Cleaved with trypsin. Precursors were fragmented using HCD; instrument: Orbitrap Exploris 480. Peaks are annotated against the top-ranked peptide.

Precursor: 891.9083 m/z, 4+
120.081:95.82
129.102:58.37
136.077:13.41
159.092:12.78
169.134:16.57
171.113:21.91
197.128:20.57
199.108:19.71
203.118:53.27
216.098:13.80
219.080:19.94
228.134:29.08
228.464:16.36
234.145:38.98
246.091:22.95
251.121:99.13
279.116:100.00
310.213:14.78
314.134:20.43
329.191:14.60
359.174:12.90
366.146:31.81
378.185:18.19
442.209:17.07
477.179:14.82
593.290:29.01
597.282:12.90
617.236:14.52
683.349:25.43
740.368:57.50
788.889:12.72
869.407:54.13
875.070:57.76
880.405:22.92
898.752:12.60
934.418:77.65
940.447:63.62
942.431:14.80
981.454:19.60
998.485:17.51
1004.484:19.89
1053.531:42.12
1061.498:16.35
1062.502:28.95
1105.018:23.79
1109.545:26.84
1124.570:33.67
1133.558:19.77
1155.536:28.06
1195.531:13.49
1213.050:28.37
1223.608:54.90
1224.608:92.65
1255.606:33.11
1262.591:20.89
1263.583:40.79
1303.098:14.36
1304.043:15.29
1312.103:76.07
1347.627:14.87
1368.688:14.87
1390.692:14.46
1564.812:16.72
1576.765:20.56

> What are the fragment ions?
y2+ +SK 234.15; y5+ +LMD 593.29; y8+ +PED 934.42; y9+ +K 1062.50; y10+ +A 1133.56; y11+ +E 1262.59; y12+ +K 1390.69; y13+ +W 1576.77; y13++ 788.89; y18++ 1061.50; y19++ +S 1105.02; y20++ +T 1155.54; y21++ +D 1213.05; y22++ +T 1263.58; y23++ +P 1312.10; y23+++ 875.07; y24++ +A 1347.63; y24+++ 898.75; b2+ +FM 279.12; b3+ +V 378.19; b8+ 942.43; y1-H2O+ 129.10; y23-H2O++ 1303.10; a2+ 251.12; internal AV 171.11; internal PT 199.11; internal QS 216.10; internal SM 219.08; internal VQ 228.13; internal PTD 314.13; internal MVQ 359.17; internal SMF 366.15; Imm-F 120.08; Imm-W 159.09

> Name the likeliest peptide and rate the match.
FMVQSMFAPTDTSDMEAVWKEAKPEDLMDSK
Estimated probability: 99%
Not ruled out: none found

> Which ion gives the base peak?
The signal at m/z 279.116 is annotated b2+: the first 2 residues (FM), charge 1+.